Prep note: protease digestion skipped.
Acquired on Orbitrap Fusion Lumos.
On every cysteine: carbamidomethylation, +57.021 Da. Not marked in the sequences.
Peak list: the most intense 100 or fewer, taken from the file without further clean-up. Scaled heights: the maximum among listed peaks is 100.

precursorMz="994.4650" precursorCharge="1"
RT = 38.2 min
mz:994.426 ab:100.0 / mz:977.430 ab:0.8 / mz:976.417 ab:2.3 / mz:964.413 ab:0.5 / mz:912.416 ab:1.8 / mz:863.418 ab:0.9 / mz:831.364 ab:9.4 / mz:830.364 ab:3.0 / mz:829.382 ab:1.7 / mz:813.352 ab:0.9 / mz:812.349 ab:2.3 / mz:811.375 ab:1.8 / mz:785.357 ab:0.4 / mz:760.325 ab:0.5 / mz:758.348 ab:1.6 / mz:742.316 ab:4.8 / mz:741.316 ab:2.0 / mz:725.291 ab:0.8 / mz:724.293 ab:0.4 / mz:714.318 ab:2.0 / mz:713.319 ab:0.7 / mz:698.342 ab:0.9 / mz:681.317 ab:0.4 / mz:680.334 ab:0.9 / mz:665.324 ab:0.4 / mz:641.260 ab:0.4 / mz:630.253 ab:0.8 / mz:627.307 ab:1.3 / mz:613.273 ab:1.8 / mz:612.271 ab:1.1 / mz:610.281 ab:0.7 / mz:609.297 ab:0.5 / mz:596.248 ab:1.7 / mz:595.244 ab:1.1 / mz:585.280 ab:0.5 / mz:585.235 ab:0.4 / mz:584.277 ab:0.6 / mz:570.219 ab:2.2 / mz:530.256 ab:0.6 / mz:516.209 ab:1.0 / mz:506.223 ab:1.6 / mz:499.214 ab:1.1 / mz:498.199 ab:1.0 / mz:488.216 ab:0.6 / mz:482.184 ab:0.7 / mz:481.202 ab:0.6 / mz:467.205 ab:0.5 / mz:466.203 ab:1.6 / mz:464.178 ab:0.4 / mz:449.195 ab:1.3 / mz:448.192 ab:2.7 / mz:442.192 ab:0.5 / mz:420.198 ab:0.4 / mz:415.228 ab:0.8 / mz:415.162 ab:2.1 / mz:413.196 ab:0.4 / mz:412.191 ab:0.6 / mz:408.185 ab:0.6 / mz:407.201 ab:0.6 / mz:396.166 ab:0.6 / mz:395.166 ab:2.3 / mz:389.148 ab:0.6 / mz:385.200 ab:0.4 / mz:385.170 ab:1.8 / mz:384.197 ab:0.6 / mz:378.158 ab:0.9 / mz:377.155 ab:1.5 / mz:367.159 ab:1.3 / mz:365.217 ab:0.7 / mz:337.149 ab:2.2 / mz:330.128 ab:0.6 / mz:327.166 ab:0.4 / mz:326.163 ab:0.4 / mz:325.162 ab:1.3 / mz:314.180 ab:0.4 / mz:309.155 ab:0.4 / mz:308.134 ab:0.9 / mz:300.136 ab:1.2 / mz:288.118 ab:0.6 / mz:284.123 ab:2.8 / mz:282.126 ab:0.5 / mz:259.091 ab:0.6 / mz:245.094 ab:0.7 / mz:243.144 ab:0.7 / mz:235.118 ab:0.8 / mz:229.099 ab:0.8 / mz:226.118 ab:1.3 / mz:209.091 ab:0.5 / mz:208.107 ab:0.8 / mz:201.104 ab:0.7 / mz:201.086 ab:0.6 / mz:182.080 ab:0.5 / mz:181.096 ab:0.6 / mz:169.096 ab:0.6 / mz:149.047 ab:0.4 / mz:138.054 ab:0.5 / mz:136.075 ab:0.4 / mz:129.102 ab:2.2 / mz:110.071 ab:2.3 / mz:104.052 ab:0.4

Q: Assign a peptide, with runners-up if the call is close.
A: MPADTNKAF
Confidence: firm, 99%

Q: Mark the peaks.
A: 365.217 (y3); 863.418 (y8); 229.099 (b2); 300.136 (b3); 415.162 (b4); 516.209 (b5); 630.253 (b6); 758.348 (b7); 829.382 (b8); 498.199 (b5-18); 741.316 (b7-17); 811.375 (b8-18); 812.349 (b8-17); 201.104 (a2); 488.216 (a5); 104.052 (imm M); 813.352 (b8-17 isotope)